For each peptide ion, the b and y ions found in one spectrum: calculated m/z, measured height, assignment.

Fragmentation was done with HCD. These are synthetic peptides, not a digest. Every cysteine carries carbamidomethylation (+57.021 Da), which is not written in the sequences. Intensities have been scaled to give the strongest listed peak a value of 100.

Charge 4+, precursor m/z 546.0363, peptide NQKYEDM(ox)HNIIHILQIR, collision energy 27
(647.0121,100) (y15³⁺),(529.3456,81) (y4),(468.6028,74) (y11³⁺),(604.3138,49) (y14³⁺),
(642.4297,33) (y5),(770.3541,32) (b12²⁺),(513.9052,32) (b12³⁺),(416.2616,25) (y3),
(778.3366,25) (b6),(243.1088,22) (b2),(560.3535,22) (y9²⁺),(779.4886,17) (y6),
(390.2480,16) (y6²⁺),(628.8829,15) (y10²⁺),(506.9452,14) (y12³⁺),(701.8246,14) (b11²⁺),
(175.1190,14) (y1),(551.5999,13) (b13³⁺),(689.6983,12) (y16³⁺),(321.7185,11) (y5²⁺),
(645.2826,10) (b10²⁺),(905.9670,8) (y14²⁺),(588.7405,8) (b9²⁺),(503.3320,7) (y8²⁺),
(549.9594,6) (y13³⁺),(531.7191,6) (b8²⁺),(702.4006,5) (y11²⁺),(534.2671,5) (b4),
(824.4354,5) (y13²⁺),(759.9141,5) (y12²⁺),(288.2030,4) (y2),(419.5911,4) (y10³⁺),
(826.8961,4) (b13²⁺)

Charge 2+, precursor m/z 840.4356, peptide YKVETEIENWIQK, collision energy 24
(292.1656,100) (b2),(1388.7056,93) (y11),(1289.6372,66) (y10),(1160.5946,53) (y9),
(391.2340,51) (b3),(817.4203,48) (y6),(930.5043,40) (y7),(758.9039,39) (y12²⁺),
(275.1714,32) (y2),(1059.5470,31) (y8),(863.4509,31) (b7),(520.2766,30) (b4),
(688.3777,29) (y5),(750.3668,26) (b6),(1405.6998,24) (b11),(388.2554,18) (y3),
(992.4935,17) (b8),(147.1128,15) (y1),(574.3348,14) (y4),(1292.6157,14) (b10),
(621.3243,12) (b5),(1106.5364,10) (b9),(1533.7584,7) (b12),(767.3828,7) (b12²⁺),
(646.8115,4) (b10²⁺)

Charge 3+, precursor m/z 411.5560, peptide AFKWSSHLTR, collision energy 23
(507.7776,100) (y8²⁺),(443.7301,58) (y7²⁺),(389.2507,30) (y3),(581.3118,21) (y9²⁺),
(276.1666,14) (y2),(700.3737,12) (y6),(263.6584,12) (y4²⁺),(350.6905,12) (y6²⁺),
(219.1128,12) (b2),(886.4530,12) (y7),(422.7086,9) (b7²⁺),(526.3096,7) (y4),
(307.1745,6) (y5²⁺),(613.3416,4) (y5),(175.1190,4) (y1),(707.3511,3) (b6),
(479.2507,2) (b8²⁺),(533.2871,1) (b4),(620.3191,1) (b5),(844.4100,1) (b7)

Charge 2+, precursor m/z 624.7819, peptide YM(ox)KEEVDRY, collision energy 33
(938.4578,100) (y7),(810.3629,79) (y6),(681.3203,43) (y5),(543.2502,31) (y8²⁺),
(469.7325,28) (y7²⁺),(338.1823,21) (y2),(552.2776,17) (y4),(311.1060,17) (b2),
(453.2092,11) (y3),(534.2449,6) (b8²⁺),(568.2436,3) (b4),(1085.4932,2) (y8),
(439.2010,2) (b3),(182.0812,1) (y1)